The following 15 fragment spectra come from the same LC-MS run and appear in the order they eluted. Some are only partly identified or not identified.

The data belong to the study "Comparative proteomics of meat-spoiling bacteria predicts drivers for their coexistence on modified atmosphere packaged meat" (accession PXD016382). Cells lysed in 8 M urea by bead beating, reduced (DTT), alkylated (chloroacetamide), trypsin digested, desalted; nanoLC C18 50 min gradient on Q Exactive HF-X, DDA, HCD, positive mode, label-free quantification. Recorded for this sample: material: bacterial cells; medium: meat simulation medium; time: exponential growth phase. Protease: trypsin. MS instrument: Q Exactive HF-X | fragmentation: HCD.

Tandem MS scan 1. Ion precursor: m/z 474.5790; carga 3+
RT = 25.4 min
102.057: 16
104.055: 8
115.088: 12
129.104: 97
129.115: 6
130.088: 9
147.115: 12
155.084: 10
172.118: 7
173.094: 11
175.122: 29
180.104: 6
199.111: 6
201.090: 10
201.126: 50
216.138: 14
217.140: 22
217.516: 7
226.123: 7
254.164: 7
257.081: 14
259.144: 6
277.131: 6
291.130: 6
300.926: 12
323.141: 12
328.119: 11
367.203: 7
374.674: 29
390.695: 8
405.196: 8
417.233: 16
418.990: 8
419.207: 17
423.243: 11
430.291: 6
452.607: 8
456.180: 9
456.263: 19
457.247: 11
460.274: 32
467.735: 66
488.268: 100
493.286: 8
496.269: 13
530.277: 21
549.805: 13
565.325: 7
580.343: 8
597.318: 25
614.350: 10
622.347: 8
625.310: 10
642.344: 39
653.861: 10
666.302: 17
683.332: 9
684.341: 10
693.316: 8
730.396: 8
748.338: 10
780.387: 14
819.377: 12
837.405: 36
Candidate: RPYAPGPH(+15.99)GPNSR (75%); something else (25%)
Ion assignments:
| m/z | ion |
|---|---|
| 129.115 | a1 |
| 175.122 | y1 |
| 226.123 | APG internal |
| 254.164 | b2 |
| 390.695 | y7²⁺ |
| 405.196 | PGPH(+15.99) internal |
| 417.233 | b3 |
| 419.207 | y8²⁺ |
| 460.274 | a4 |
| 467.735 | y9²⁺ |
| 488.268 | b4 |
| 530.277 | y5 |
| 614.350 | a6 |
| 625.310 | b6-NH3 |
| 642.344 | b6 |
| 666.302 | y6-NH3 |
| 683.332 | y6 |
| 780.387 | y7 |
| 837.405 | y8 |

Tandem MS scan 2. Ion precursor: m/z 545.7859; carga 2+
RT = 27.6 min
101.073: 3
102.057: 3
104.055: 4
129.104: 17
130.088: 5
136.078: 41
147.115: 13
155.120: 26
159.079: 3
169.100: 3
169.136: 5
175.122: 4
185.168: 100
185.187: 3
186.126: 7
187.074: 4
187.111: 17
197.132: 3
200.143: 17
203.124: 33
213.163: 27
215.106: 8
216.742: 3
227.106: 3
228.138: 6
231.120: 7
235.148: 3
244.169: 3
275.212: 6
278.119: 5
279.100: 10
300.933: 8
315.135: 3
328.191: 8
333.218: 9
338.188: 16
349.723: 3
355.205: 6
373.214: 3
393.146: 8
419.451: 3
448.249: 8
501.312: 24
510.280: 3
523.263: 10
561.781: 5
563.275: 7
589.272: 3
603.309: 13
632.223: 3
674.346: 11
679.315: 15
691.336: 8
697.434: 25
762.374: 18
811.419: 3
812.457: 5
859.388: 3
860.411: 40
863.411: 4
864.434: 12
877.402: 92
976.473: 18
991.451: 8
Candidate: IVDAQDDSVK picked at isotope +1 (99%)
Bonds covered: 8 of 9
Stretches of unproven order: S8-V9
Ion assignments:
| m/z | ion |
|---|---|
| 101.073 | Q immonium |
| 129.104 | y1-H2O |
| 130.088 | y1-NH3 |
| 147.115 | y1 |
| 185.168 | a2 |
| 213.163 | b2 |
| 315.135 | DAQ internal |
| 328.191 | b3 |
| 333.218 | y3 |
| 448.249 | y4 |
| 563.275 | y5 |
| 691.336 | y6 |
| 762.374 | y7 |
| 859.388 | y8-H2O |
| 877.402 | y8 |
| 976.473 | y9 |

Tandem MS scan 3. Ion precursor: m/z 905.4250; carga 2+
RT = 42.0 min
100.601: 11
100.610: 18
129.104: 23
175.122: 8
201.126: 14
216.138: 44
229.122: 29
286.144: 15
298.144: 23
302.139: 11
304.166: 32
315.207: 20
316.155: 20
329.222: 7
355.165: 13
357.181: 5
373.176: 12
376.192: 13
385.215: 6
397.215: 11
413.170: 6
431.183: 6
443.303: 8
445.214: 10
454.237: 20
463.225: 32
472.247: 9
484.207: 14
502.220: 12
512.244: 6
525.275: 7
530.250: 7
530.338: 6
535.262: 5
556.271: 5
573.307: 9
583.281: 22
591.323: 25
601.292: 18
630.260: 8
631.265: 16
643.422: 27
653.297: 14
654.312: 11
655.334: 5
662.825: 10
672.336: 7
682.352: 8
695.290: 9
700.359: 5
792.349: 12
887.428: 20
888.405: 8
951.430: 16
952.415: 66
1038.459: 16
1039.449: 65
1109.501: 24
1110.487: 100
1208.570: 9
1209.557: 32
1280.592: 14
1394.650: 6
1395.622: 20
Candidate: VESVDAVASPSN(+0.98)SFDER (95%)
Bonds covered: 11 of 16
Organism: Carnobacterium divergens
Stretches of unproven order: V1-E2, P10-N12, S13-D15
Ion assignments:
| m/z | ion |
|---|---|
| 175.122 | y1 |
| 201.126 | a2 |
| 229.122 | b2 |
| 286.144 | VDA internal |
| 298.144 | b3-H2O |
| 302.139 | SVD internal |
| 304.166 | y2 |
| 316.155 | b3 |
| 357.181 | DAVA internal |
| 373.176 | SVDA internal |
| 385.215 | VDAV internal |
| 397.215 | b4-H2O |
| 431.183 | ESVD internal |
| 512.244 | b5-H2O |
| 530.250 | b5 |
| 583.281 | b6-H2O |
| 601.292 | b6 |
| 653.297 | y5 |
| 682.352 | b7-H2O |
| 700.359 | b7 |
| 952.415 | y8 |
| 1039.449 | y9 |
| 1110.487 | y10 |
| 1209.557 | y11 |
| 1280.592 | y12 |
| 1395.622 | y13 |

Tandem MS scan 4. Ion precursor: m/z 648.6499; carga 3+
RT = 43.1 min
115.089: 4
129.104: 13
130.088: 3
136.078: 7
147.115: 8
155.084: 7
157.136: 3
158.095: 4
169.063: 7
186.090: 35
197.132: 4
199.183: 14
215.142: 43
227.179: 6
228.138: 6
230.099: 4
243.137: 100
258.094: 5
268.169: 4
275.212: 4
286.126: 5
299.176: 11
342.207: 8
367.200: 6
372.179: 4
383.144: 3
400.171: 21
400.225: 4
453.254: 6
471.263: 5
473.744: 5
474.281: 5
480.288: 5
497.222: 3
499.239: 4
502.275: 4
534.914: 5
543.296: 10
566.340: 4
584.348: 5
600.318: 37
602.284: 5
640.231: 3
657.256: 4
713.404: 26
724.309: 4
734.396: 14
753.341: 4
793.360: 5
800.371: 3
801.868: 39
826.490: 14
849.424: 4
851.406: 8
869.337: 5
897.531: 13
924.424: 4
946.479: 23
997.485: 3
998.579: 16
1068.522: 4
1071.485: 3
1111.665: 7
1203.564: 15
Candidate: LEVPGMNPC(+57.02)PN(+0.98)C(+57.02)GELKK (99%)
Bonds covered: 9 of 16
Stretches of unproven order: L1-E2, G5-N7, P8-C9, C12-L15
Ion assignments:
| m/z | ion |
|---|---|
| 129.104 | y1-H2O |
| 130.088 | y1-NH3 |
| 147.115 | y1 |
| 155.084 | PG internal |
| 197.132 | VP internal |
| 215.142 | a2 |
| 230.099 | PC(+57.02)-CO internal |
| 243.137 | b2 |
| 258.094 | PC(+57.02) internal |
| 275.212 | y2 |
| 286.126 | PGM internal |
| 342.207 | b3 |
| 400.171 | PGMN internal |
| 473.744 | y8²⁺ |
| 497.222 | PGMNP internal |
| 534.914 | y14³⁺ |
| 602.284 | y10²⁺ |
| 657.256 | PGMNPC(+57.02) internal |
| 734.396 | y6 |
| 753.341 | y13²⁺ |
| 793.360 | y14-NH3²⁺ |
| 801.868 | y14²⁺ |
| 849.424 | y7 |
| 851.406 | y15²⁺ |
| 946.479 | y8 |
| 1203.564 | y10 |

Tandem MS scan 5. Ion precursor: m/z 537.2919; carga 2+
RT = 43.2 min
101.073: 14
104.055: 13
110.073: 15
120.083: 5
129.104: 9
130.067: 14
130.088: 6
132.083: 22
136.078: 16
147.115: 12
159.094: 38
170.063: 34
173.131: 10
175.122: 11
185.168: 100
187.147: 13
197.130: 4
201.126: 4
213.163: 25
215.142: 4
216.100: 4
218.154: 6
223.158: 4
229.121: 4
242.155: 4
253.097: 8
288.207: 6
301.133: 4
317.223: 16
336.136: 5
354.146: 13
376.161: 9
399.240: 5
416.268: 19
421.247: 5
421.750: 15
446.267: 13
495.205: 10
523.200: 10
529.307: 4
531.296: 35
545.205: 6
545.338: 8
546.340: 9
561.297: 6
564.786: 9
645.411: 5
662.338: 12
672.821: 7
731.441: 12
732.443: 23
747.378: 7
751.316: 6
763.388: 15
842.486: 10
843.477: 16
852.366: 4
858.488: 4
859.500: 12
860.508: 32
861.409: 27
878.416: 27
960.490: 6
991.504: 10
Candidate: IVNWDEVAK (99%)
Bonds covered: 8 of 8
Stretches of unproven order: none
Ion assignments:
| m/z | ion |
|---|---|
| 129.104 | y1-H2O |
| 130.088 | y1-NH3 |
| 147.115 | y1 |
| 159.094 | W immonium |
| 185.168 | a2 |
| 201.126 | y2-NH3 |
| 213.163 | b2 |
| 218.154 | y2 |
| 317.223 | y3 |
| 446.267 | y4 |
| 545.205 | NWDE internal |
| 561.297 | y5 |
| 747.378 | y6 |
| 960.490 | y8 |

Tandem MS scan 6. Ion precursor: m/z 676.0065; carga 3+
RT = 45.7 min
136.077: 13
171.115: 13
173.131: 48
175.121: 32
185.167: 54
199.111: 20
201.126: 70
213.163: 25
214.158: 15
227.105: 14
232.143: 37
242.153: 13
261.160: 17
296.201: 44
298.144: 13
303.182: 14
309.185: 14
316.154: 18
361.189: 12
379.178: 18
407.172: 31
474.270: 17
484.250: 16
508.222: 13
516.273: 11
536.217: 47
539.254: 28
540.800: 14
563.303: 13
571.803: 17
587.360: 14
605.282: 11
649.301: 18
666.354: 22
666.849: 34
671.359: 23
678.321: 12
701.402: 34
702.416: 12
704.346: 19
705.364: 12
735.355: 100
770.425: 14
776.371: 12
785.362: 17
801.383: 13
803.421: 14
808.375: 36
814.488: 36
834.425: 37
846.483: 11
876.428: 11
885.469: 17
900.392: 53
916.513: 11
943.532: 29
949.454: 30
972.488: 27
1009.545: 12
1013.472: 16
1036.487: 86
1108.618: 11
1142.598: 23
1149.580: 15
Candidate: VLPTPMM(+15.99)NIIN(+0.98)GGSHADNK (40%); VLPTPM(+15.99)MNIIN(+0.98)GGSHADNK (40%); something else (20%)
The peaks do not settle the modification site.
Organism: Carnobacterium divergens
Ion assignments for the first candidate:
| m/z | ion |
|---|---|
| 185.167 | a2 |
| 213.163 | b2 |
| 261.160 | y2 |
| 776.371 | y15-CH4SO²⁺ |
| 785.362 | y8 |
| 808.375 | y15²⁺ |
| 900.392 | y9 |
| 1013.472 | y10 |
| 1108.618 | b10-H2O |

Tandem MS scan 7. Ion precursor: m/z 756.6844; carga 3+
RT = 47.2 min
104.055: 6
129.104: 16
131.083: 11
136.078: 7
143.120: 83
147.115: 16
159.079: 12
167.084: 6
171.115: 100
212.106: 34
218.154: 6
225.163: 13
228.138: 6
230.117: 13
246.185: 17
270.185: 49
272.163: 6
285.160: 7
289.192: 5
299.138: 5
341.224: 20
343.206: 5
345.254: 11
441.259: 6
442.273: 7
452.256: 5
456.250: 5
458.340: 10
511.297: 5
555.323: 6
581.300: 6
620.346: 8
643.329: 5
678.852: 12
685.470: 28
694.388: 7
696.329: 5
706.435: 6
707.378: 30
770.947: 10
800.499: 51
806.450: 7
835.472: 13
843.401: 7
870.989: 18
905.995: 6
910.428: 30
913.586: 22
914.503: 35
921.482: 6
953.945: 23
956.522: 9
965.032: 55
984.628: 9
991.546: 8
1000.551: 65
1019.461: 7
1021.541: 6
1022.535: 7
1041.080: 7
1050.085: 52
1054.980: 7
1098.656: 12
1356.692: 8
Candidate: ASAMSPYMNDKEVFDEYAAK picked at isotope +1 (99%)
Bonds covered: 11 of 19
Organism: Carnobacterium divergens
Stretches of unproven order: A1-S2, P6-V13
Ion assignments:
| m/z | ion |
|---|---|
| 104.055 | M immonium |
| 129.104 | y1-H2O |
| 131.083 | a2 |
| 136.078 | Y immonium |
| 147.115 | y1 |
| 159.079 | b2 |
| 212.106 | b3-H2O |
| 218.154 | y2 |
| 230.117 | b3 |
| 272.163 | y3-NH3 |
| 289.192 | y3 |
| 452.256 | y4 |
| 581.300 | y5 |
| 696.329 | y6 |
| 843.401 | y7 |
| 910.428 | y15²⁺ |
| 953.945 | y16²⁺ |
| 1019.461 | y17²⁺ |
| 1054.980 | y18²⁺ |

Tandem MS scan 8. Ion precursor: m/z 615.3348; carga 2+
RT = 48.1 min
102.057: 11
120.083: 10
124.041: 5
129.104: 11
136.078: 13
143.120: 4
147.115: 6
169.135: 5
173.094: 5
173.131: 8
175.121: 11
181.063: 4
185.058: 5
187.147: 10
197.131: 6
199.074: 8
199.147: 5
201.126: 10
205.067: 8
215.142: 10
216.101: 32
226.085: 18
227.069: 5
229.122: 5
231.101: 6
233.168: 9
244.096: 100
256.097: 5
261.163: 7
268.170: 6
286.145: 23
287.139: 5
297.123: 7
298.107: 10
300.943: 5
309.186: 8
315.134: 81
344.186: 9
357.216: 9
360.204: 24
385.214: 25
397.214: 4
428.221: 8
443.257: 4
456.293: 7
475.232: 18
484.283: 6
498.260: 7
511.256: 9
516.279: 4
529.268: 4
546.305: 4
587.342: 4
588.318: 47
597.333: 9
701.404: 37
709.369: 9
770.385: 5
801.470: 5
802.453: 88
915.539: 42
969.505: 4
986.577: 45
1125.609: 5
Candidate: NEALTILN(+0.98)NAR (98%)
Bonds covered: 8 of 10
Organism: Carnobacterium divergens
Stretches of unproven order: N1-E2, N9-A10
Ion assignments:
| m/z | ion |
|---|---|
| 102.057 | E immonium |
| 175.121 | y1 |
| 187.147 | LT-CO internal |
| 197.131 | LT-H2O internal |
| 201.126 | LN(+0.98)-CO internal |
| 215.142 | LT internal |
| 216.101 | a2 |
| 226.085 | b2-H2O |
| 227.069 | b2-NH3 |
| 229.122 | LN(+0.98) internal |
| 244.096 | b2 |
| 287.139 | a3 |
| 297.123 | b3-H2O |
| 298.107 | b3-NH3 |
| 315.134 | b3 |
| 360.204 | y3 |
| 428.221 | b4 |
| 443.257 | TILN(+0.98) internal |
| 475.232 | y4 |
| 511.256 | b5-H2O |
| 529.268 | b5 |
| 588.318 | y5 |
| 701.404 | y6 |
| 802.453 | y7 |
| 915.539 | y8 |
| 986.577 | y9 |

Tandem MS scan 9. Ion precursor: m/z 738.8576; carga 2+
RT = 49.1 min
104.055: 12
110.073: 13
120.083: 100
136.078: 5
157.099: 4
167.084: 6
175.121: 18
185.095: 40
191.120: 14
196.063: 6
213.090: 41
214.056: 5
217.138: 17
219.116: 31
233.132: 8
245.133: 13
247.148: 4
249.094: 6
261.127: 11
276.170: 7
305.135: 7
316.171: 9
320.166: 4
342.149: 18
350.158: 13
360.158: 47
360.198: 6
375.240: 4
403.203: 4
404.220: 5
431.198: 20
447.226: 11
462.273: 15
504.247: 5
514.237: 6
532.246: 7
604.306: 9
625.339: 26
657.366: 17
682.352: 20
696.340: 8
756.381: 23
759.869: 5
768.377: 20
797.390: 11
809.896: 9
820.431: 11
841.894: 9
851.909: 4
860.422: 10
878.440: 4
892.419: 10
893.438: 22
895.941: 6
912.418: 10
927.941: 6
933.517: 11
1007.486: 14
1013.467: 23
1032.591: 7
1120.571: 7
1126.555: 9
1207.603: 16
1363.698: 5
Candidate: FAMLTDTGYVSDR picked at isotope +1 (99%)
Bonds covered: 7 of 12
Stretches of unproven order: F1-A2, G8-D12
Ion assignments:
| m/z | ion |
|---|---|
| 104.055 | M immonium |
| 120.083 | F immonium |
| 136.078 | Y immonium |
| 175.121 | y1 |
| 191.120 | a2 |
| 219.116 | b2 |
| 316.171 | AML internal |
| 320.166 | GYV internal |
| 350.158 | b3 |
| 360.158 | y3-NH3 |
| 696.340 | y6 |
| 797.390 | y7 |
| 912.418 | y8 |
| 1013.467 | y9 |
| 1126.555 | y10 |

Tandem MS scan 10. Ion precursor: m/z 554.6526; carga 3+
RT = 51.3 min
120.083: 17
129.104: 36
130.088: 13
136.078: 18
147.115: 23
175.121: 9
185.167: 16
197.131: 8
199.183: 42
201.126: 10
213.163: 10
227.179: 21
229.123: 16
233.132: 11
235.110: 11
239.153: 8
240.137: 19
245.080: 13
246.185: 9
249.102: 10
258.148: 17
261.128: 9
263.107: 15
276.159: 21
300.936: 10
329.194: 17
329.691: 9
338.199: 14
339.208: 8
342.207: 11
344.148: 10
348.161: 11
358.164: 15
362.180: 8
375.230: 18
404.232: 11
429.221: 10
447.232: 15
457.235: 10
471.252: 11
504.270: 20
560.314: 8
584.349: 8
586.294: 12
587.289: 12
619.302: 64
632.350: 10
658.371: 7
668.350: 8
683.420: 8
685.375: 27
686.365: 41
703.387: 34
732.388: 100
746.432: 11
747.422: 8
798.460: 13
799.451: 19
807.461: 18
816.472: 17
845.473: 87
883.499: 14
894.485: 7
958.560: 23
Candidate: QKPYSVILLDEVEK picked at isotope +1 (99%)
Bonds covered: 8 of 13
Stretches of unproven order: Q1-V6
Ion assignments:
| m/z | ion |
|---|---|
| 120.083 | b2-H2O²⁺ |
| 129.104 | y1-H2O |
| 130.088 | y1-NH3 |
| 136.078 | Y immonium |
| 147.115 | y1 |
| 185.167 | VI-CO internal |
| 199.183 | IL-CO internal |
| 201.126 | LD-CO internal |
| 213.163 | VI internal |
| 227.179 | IL internal |
| 229.123 | LD internal |
| 233.132 | PY-CO internal |
| 239.153 | b2-H2O |
| 240.137 | b2-NH3 |
| 245.080 | DE internal |
| 258.148 | y2-H2O |
| 261.128 | PY internal |
| 276.159 | y2 |
| 342.207 | LLD internal |
| 344.148 | DEV internal |
| 348.161 | PYS internal |
| 358.164 | LDE internal |
| 375.230 | y3 |
| 447.232 | PYSV internal |
| 457.235 | LDEV internal |
| 471.252 | LLDE internal |
| 504.270 | y4 |
| 560.314 | PYSVI internal |
| 587.289 | b5-NH3 |
| 619.302 | y5 |
| 685.375 | b6-H2O |
| 686.365 | b6-NH3 |
| 703.387 | b6 |
| 732.388 | y6 |
| 798.460 | b7-H2O |
| 799.451 | b7-NH3 |
| 816.472 | b7 |
| 845.473 | y7 |
| 958.560 | y8 |

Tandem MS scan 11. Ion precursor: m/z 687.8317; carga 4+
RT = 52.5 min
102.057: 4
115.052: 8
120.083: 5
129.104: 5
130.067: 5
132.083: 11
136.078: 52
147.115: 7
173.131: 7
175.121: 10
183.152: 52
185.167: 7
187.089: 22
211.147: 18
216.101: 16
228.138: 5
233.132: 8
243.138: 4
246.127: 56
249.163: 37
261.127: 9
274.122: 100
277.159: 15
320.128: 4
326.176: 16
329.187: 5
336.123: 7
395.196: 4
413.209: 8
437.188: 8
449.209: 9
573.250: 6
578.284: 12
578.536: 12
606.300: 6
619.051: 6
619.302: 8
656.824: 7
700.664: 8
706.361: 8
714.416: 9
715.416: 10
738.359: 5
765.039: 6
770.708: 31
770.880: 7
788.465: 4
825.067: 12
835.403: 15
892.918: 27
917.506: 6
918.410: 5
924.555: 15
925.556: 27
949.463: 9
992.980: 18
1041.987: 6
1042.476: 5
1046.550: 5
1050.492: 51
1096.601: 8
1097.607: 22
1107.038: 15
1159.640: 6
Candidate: SWYPIDSIDEEVTHSTEEEAPRR picked at isotope +2 (99%)
Bonds covered: 13 of 22
Organism: Carnobacterium divergens
Stretches of unproven order: S1-W2, H14-R22
Ion assignments:
| m/z | ion |
|---|---|
| 102.057 | E immonium |
| 136.078 | Y immonium |
| 175.121 | y1 |
| 183.152 | PI-CO internal |
| 211.147 | PI internal |
| 233.132 | YP-CO internal |
| 246.127 | a2 |
| 261.127 | YP internal |
| 274.122 | b2 |
| 326.176 | PID internal |
| 413.209 | PIDS internal |
| 437.188 | b3 |
| 578.284 | y20⁴⁺ |
| 578.536 | y20⁴⁺+i |
| 606.300 | y10²⁺ |
| 619.051 | y21⁴⁺ |
| 619.302 | y21⁴⁺+i |
| 656.824 | y11²⁺ |
| 700.664 | y18³⁺ |
| 706.361 | y12²⁺ |
| 738.359 | y19³⁺ |
| 770.708 | y20³⁺ |
| 770.880 | y13²⁺ |
| 825.067 | y21³⁺ |
| 835.403 | y14²⁺ |
| 892.918 | y15²⁺ |
| 949.463 | y16²⁺ |
| 992.980 | y17²⁺ |
| 1041.987 | y18-NH3²⁺ |
| 1050.492 | y18²⁺ |
| 1107.038 | y19²⁺ |

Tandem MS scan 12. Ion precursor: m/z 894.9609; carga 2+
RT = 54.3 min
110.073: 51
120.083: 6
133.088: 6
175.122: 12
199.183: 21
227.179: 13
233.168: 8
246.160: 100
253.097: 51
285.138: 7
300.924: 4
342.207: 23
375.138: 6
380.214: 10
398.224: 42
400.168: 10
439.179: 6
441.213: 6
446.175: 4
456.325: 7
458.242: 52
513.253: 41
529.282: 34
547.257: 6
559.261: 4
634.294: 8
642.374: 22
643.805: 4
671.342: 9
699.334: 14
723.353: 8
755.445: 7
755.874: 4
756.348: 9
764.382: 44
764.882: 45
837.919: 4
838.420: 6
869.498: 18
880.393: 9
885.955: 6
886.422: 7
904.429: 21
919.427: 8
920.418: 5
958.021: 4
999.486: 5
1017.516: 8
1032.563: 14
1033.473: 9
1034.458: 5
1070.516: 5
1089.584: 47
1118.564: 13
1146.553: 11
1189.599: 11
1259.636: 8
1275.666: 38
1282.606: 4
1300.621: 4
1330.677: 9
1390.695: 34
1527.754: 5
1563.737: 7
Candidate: LFHDWGYNILAPDAR picked at isotope +1 (99%)
Bonds covered: 13 of 14
Organism: Carnobacterium divergens
Stretches of unproven order: P12-D13
Ion assignments:
| m/z | ion |
|---|---|
| 110.073 | H immonium |
| 120.083 | F immonium |
| 175.122 | y1 |
| 199.183 | IL-CO internal |
| 227.179 | IL internal |
| 233.168 | a2 |
| 246.160 | y2 |
| 253.097 | HD internal |
| 285.138 | FH internal |
| 380.214 | b3-H2O |
| 398.224 | b3 |
| 400.168 | FHD internal |
| 439.179 | HDW internal |
| 441.213 | y4-NH3 |
| 458.242 | y4 |
| 513.253 | b4 |
| 529.282 | y5 |
| 671.342 | a5 |
| 699.334 | b5 |
| 755.445 | y7 |
| 755.874 | y13-NH3²⁺ |
| 764.382 | y13²⁺ |
| 764.882 | y13²⁺+i |
| 837.919 | y14²⁺ |
| 838.420 | y14²⁺+i |
| 869.498 | y8 |
| 885.955 | p-NH3²⁺ |
| 919.427 | b7 |
| 1032.563 | y9 |
| 1033.473 | b8 |
| 1089.584 | y10 |
| 1118.564 | a9 |
| 1146.553 | b9 |
| 1259.636 | b10 |
| 1275.666 | y11 |
| 1330.677 | b11 |
| 1390.695 | y12 |
| 1527.754 | y13 |

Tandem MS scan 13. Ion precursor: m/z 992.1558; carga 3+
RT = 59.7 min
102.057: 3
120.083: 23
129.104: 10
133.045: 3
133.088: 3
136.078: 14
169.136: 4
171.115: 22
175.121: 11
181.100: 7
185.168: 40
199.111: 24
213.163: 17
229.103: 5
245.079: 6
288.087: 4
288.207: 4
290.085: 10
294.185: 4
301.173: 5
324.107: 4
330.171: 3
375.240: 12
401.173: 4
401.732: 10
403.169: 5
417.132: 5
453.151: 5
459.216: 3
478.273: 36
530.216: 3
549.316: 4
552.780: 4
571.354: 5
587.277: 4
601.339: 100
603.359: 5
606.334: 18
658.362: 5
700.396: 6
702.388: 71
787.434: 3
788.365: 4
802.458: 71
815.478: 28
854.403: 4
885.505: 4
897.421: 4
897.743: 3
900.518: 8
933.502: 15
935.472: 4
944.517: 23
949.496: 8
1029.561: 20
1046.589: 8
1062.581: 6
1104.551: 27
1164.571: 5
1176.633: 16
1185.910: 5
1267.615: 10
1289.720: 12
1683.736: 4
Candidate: KLSLEESLEFLGDDEYC(+57.02)EITPESIR picked at isotope +2 (99%)
Bonds covered: 16 of 24
Organism: Carnobacterium divergens
Stretches of unproven order: K1-E5, G12-E15, P21-E22
Ion assignments:
| m/z | ion |
|---|---|
| 102.057 | E immonium |
| 120.083 | F immonium |
| 133.045 | C(cam) immonium |
| 136.078 | Y immonium |
| 171.115 | LG internal |
| 175.121 | y1 |
| 181.100 | TP-H2O internal |
| 199.111 | TP internal |
| 245.079 | DE internal |
| 288.087 | GDD internal |
| 288.207 | y2 |
| 290.085 | C(+57.02)E internal |
| 301.173 | y5²⁺ |
| 324.107 | YC(+57.02) internal |
| 330.171 | SLE internal |
| 375.240 | y3 |
| 401.173 | LGDD internal |
| 403.169 | C(+57.02)EI internal |
| 417.132 | GDDE internal |
| 453.151 | EYC(+57.02) internal |
| 459.216 | SLEE internal |
| 552.780 | y9²⁺ |
| 571.354 | b5 |
| 601.339 | y5 |
| 700.396 | b6 |
| 702.388 | y6 |
| 787.434 | b7 |
| 815.478 | y7 |
| 900.518 | b8 |
| 944.517 | y8 |
| 1029.561 | b9 |
| 1104.551 | y9 |
| 1176.633 | b10 |
| 1267.615 | y10 |
| 1289.720 | b11 |
| 1683.736 | y14 |

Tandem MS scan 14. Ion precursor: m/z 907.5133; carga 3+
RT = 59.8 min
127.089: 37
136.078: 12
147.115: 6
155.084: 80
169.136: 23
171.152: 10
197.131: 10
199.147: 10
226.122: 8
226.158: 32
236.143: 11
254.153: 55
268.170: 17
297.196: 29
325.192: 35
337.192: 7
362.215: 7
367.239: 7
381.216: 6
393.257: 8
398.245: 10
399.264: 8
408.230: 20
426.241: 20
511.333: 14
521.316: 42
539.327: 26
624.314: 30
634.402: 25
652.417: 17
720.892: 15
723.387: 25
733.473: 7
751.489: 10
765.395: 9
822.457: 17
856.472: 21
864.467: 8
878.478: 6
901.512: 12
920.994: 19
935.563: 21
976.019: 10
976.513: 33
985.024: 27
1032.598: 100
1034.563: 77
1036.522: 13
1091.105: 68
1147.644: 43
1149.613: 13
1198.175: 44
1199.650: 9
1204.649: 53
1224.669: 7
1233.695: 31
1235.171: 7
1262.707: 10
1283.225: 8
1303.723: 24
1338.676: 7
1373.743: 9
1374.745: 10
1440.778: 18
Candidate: GPVATLLVQEGTLHVGDPIVVGSTFGR picked at isotope +1 (99%)
Bonds covered: 16 of 26
Organism: Carnobacterium divergens
Stretches of unproven order: G1-P2, G11-L13, G16-D17, P18-I19, G22-R27
Ion assignments:
| m/z | ion |
|---|---|
| 127.089 | a2 |
| 155.084 | b2 |
| 169.136 | PV-CO internal |
| 171.152 | VV-CO internal |
| 197.131 | PV internal |
| 199.147 | VV internal |
| 226.158 | a3 |
| 236.143 | b3-H2O |
| 254.153 | b3 |
| 268.170 | PVA internal |
| 297.196 | a4 |
| 325.192 | b4 |
| 398.245 | a5 |
| 399.264 | ATLL internal |
| 408.230 | b5-H2O |
| 426.241 | b5 |
| 511.333 | a6 |
| 521.316 | b6-H2O |
| 539.327 | b6 |
| 624.314 | y6 |
| 634.402 | b7-H2O |
| 652.417 | b7 |
| 720.892 | y14²⁺ |
| 723.387 | y7 |
| 733.473 | b8-H2O |
| 822.457 | y8 |
| 856.472 | y17²⁺ |
| 920.994 | y18²⁺ |
| 976.019 | y19-H2O²⁺ |
| 976.513 | y19-NH3²⁺ |
| 985.024 | y19²⁺ |
| 1032.598 | y10 |
| 1034.563 | y20²⁺ |
| 1091.105 | y21²⁺ |
| 1147.644 | y22²⁺ |
| 1198.175 | y23²⁺ |
| 1204.649 | y12 |
| 1233.695 | y24²⁺ |
| 1262.707 | b13-NH3 |
| 1283.225 | y25²⁺ |
| 1303.723 | y13 |
| 1440.778 | y14 |

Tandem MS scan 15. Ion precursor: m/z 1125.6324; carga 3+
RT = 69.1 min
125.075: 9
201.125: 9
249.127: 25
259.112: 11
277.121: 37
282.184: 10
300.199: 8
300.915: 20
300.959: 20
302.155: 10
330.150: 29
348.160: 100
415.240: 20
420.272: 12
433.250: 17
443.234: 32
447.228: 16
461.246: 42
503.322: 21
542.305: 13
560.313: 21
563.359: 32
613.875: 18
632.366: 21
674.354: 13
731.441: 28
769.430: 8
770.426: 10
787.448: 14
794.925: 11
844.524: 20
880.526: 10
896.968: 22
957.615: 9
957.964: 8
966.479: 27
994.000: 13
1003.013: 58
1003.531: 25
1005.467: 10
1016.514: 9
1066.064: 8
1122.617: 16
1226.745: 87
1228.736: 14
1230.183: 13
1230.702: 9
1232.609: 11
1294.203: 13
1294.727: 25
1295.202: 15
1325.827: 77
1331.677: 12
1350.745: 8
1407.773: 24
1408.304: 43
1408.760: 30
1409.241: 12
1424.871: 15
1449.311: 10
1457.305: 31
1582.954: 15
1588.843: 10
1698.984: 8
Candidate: EFAIVNLETLNRFEDGTVVTPALLVESGIVK picked at isotope +1 (99%)
Bonds covered: 17 of 30
Organism: Carnobacterium divergens
Stretches of unproven order: E1-F2, E8-L10, N11-D15, G16-T17, P21-A22, S27-K31
Ion assignments:
| m/z | ion |
|---|---|
| 201.125 | TV internal |
| 249.127 | a2 |
| 259.112 | b2-H2O |
| 277.121 | b2 |
| 282.184 | PAL internal |
| 330.150 | b3-H2O |
| 348.160 | b3 |
| 433.250 | a4 |
| 443.234 | b4-H2O |
| 461.246 | b4 |
| 503.322 | y5 |
| 542.305 | b5-H2O |
| 560.313 | b5 |
| 563.359 | y11²⁺ |
| 613.875 | y12²⁺ |
| 632.366 | y6 |
| 674.354 | b6 |
| 731.441 | y7 |
| 769.430 | b7-H2O |
| 770.426 | b7-NH3 |
| 787.448 | b7 |
| 844.524 | y8 |
| 957.615 | y9 |
| 966.479 | b17-H2O²⁺ |
| 1016.514 | b18-NH3²⁺ |
| 1066.064 | b19-NH3²⁺ |
| 1122.617 | y21²⁺ |
| 1226.745 | y12 |
| 1294.203 | y24²⁺ |
| 1325.827 | y13 |
| 1350.745 | y25²⁺ |
| 1407.773 | y26²⁺ |
| 1424.871 | y14 |
| 1457.305 | y27²⁺ |
| 1582.954 | y16 |